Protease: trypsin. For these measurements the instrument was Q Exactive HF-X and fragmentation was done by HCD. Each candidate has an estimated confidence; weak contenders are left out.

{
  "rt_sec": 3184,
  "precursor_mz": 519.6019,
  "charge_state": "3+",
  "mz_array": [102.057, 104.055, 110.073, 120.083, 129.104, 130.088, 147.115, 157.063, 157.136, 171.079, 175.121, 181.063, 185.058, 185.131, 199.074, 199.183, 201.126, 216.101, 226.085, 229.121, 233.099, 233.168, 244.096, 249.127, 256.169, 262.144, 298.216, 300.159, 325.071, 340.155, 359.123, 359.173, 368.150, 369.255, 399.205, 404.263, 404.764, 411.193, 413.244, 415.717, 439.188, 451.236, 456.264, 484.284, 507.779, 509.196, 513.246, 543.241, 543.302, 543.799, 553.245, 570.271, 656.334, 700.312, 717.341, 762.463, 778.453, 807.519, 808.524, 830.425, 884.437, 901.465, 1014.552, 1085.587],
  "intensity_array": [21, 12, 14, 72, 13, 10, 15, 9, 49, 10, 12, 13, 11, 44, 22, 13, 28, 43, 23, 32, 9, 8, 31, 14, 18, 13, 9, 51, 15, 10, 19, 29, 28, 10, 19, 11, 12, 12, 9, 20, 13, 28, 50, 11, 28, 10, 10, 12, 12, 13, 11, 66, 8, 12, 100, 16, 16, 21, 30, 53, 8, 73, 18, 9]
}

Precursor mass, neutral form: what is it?
That works out to 1555.784 Da: (m/z − 1.00728) × 3.

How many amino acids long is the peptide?
Number of residues: 14.

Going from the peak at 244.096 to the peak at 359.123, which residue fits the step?
Difference 115.027, in line with aspartate (D) (residue mass 115.027).

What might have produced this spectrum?
1) NEDLAIALFGNHDK	0.99

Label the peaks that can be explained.
y1 at 147.115; y2 at 262.144; y3 at 399.205; y4 at 513.246; y5 at 570.271; y6 at 717.341; y6++ at 359.173; y7 at 830.425; y7++ at 415.717; y8 at 901.465; y8++ at 451.236; y9 at 1014.552; y9++ at 507.779; y10 at 1085.587; y10++ at 543.302; b2 at 244.096; b3 at 359.123; b6 at 656.334; y1-H2O at 129.104; y1-NH3 at 130.088; y5-NH3 at 553.245; y6-NH3 at 700.312; y8-NH3 at 884.437; b2-H2O at 226.085; a2 at 216.101; int(LA-CO) at 157.136; int(LA) at 185.131; int(DL-CO) at 201.126; int(DL) at 229.121; int(AIA) at 256.169; int(LAI) at 298.216; int(DLA) at 300.159; int(LAIA) at 369.255; int(DLAI) at 413.244; Imm-E at 102.057; Imm-H at 110.073; Imm-F at 120.083; y10++ M+1 at 543.799

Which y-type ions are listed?
y1, y2, y3, y4, y5, y6, y7, y8, y9 and y10.